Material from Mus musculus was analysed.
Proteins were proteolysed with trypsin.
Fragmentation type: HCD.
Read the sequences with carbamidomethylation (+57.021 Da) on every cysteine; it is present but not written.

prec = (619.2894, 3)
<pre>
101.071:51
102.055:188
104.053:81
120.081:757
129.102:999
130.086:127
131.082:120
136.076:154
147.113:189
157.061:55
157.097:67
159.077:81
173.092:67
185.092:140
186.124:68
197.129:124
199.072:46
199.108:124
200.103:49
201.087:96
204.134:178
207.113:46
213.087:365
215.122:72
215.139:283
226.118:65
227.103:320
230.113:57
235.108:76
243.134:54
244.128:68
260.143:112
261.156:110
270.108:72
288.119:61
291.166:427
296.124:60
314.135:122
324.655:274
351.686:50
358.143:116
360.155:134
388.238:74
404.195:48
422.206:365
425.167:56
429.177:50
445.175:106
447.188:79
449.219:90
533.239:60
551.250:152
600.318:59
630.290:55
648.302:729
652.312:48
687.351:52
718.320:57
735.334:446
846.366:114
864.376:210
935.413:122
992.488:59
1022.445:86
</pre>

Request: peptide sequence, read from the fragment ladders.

The precursor's neutral mass is 1854.846 Da, given m/z 619.2894 and charge 3+.

y fragments, read from the C-terminus, starting with one water and one proton (19.018):
y1 147.113: +128.095 = K
y2 204.134: +57.021 = G
y3 291.166: +87.032 = S
y4 422.206: +131.040 = M
y5 551.250: +129.044 = E
y6 648.302: +97.052 = P
y7 735.334: +87.032 = S
y8 864.376: +129.042 = E
y9 935.413: +71.037 = A
y10 1022.445: +87.032 = S
Gap between the last y ion and the whole peptide (MH+): 833.41 = an unassigned stretch

Beginning at a proton (1.007), read the b ions from the N-terminus:
b2 260.143: +259.136 = a gap (could be K + M, in either order)
b3 388.238: +128.095 = K
b5 600.318: +212.080 = a gap (could be D + P, in either order)
b ion 992.488: +392.170 = an unassigned stretch

Joining the ladders at b 600.318 and y 1022.445: 234.10 = a gap (could be A + Y, or F + S, or H + P, in either order)

What the steps support is <gap 259.136>K<gap 212.080><gap 234.10>SAESPEMSGK; they leave the rest open.

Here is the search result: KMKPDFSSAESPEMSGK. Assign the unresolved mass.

- KM: calculated 259.135, observed 259.136
- PD: calculated 212.080, observed 212.080
- FS: calculated 234.100, observed 234.10
The whole peptide comes to 1854.849 Da, against 1854.846 measured.

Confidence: 0.99
Fragment assignments: y1 +K = 147.113 | y2 +G = 204.134 | y3 +S = 291.166 | y4 +M = 422.206 | y5 +E = 551.250 | y6 +P = 648.302 | y6^2+ = 324.655 | y7 +S = 735.334 | y8 +E = 864.376 | y9 +A = 935.413 | y10 +S = 1022.445 | b2 +KM = 260.143 | b3 +K = 388.238 | b5 +PD = 600.318 | b9 = 992.488 | y1-H2O = 129.102 | y1-NH3 = 130.086 | y2-H2O = 186.124 | y4-H2O = 404.195 | y5-H2O = 533.239 | y6-H2O = 630.290 | y8-H2O = 846.366 | internal SA-CO = 131.082 | internal SP-CO = 157.097 | internal SA = 159.077 | internal AE-CO = 173.092 | internal SP = 185.092 | internal PE-CO = 199.108 | internal AE = 201.087 | internal FS-CO = 207.113 | internal PD = 213.087 | internal PE = 227.103 | internal FS = 235.108 | internal SAE-H2O = 270.108 | internal SAE = 288.119 | internal ESP-H2O = 296.124 | internal ESP = 314.135 | internal PEM = 358.143 | internal PDF = 360.155 | internal SPEM = 445.175 | internal PDFS = 447.188 | imm(E) = 102.055 | imm(M) = 104.053 | imm(F) = 120.081